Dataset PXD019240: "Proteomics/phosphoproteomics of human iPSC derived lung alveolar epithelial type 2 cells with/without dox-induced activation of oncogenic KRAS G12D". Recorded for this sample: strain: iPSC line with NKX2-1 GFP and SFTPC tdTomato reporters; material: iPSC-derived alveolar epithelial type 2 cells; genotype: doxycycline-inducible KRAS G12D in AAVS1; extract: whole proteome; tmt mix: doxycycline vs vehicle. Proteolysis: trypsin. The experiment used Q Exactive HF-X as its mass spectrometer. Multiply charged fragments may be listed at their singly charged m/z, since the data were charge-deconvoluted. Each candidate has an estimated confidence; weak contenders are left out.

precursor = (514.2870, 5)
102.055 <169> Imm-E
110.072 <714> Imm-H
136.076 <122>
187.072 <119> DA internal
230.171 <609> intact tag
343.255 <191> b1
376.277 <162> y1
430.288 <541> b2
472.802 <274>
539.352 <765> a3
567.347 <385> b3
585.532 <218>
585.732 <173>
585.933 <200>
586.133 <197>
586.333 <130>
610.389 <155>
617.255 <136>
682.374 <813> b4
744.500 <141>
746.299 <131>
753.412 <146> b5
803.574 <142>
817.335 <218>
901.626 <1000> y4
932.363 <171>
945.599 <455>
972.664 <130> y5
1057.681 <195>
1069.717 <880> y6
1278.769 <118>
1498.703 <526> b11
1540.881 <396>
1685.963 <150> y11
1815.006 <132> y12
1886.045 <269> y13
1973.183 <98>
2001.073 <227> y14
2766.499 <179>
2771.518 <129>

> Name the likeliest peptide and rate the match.
[+229.1629]-LSHDAESEREDPAPAK[+229.1629]K[+229.1629]
Match confidence: confident
Not ruled out: n/a